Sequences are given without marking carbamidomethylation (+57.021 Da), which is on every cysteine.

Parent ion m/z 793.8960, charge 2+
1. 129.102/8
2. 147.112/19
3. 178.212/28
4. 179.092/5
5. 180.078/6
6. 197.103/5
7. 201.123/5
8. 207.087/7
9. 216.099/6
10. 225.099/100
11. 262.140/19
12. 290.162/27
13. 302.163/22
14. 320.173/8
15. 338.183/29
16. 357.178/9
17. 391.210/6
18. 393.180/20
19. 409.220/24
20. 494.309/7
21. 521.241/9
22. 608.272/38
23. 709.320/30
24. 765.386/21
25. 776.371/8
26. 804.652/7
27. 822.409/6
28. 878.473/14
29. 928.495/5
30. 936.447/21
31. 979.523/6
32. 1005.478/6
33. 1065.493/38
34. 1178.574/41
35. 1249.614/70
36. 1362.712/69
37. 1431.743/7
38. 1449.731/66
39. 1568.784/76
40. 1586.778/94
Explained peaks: 147.112 = y1 +K; 262.140 = y2 +D; 393.180 = y3 +M; 521.241 = y4 +Q; 608.272 = y5 +S; 709.320 = y6 +T; 822.409 = y7 +L; 936.447 = y8 +N; 1065.493 = y9 +E; 1178.574 = y10 +L; 1249.614 = y11 +A; 1362.712 = y12 +I; 1449.731 = y13 +S; 225.099 = b2 +HS; 338.183 = b3 +I; 409.220 = b4 +A; 765.386 = b7 +LEN; 878.473 = b8 +L; 979.523 = b9 +T; 129.102 = y1-H2O; 207.087 = b2-H2O; 320.173 = b3-H2O; 391.210 = b4-H2O; 197.103 = a2; 1586.778 = p; 201.123 = internal SI; 216.099 = internal SQ; 357.178 = internal LEN
Call: HSIALENLTSQMDK, 99%
Monoisotopic mass: 1585.7770 Da
Precursor mass error: +0.3 ppm
Explained intensity: 80%
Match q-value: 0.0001
From protein: Uncharacterized protein LOC113505626 isoform X1 (LOC113505626, A0A7E5WTR7)
Residues: 113-126
Precursor neutral mass: 1585.777 Da

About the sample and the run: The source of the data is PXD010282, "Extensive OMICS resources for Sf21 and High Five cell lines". Species in the dataset: Spodoptera frugiperda and Trichoplusia ni. The sample: strain: High Five; material: cells; extract: tryptic peptides, high pH reversed-phase prefractionated; method: MaxQuant Andromeda peak list, HCD FTMS. Proteolysis was carried out with trypsin. Processing: isotope clusters collapsed and converted to charge 1; other peaks left as measured.